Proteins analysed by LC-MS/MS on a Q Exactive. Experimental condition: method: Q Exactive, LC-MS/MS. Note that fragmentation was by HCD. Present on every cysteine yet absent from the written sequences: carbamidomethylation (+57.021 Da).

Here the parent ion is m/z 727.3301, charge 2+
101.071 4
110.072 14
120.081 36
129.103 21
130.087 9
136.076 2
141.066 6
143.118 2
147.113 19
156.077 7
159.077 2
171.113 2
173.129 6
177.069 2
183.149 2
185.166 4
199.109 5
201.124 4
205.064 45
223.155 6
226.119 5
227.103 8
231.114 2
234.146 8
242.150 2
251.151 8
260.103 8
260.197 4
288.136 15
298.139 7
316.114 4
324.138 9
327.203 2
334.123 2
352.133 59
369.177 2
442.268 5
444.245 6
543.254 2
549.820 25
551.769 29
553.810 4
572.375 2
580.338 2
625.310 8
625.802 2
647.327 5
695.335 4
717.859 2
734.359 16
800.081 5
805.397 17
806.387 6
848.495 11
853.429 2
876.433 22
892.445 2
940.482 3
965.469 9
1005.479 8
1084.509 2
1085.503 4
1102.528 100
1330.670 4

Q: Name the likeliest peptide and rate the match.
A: M(ox)GFPEAASSFRTH (0.99)

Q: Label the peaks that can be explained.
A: y1 = 156.077, y5 = 647.327, y6 = 734.359, y7 = 805.397, y8 = 876.433, y9 = 1005.479, y10 = 1102.528, y10++ = 551.769, b2 = 205.064, b3 = 352.133, y10-H2O = 1084.509, y10-NH3 = 1085.503, y10-NH3++ = 543.254, b2-CH4SO = 141.066, b3-CH4SO = 288.136, b3-H2O = 334.123, a2 = 177.069, a3 = 324.138, precursor-CH4SO++ = 695.335, int(AS) = 159.077, int(PE-CO) = 199.109, int(PE) = 227.103, int(PEA) = 298.139, int(PEAA) = 369.177, imm. H = 110.072, imm. F = 120.081

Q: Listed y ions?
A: y1, y5, y6, y7, y8, y9 and y10.

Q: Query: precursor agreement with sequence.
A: Calculated m/z 727.3301 implies an error of 0.0 ppm.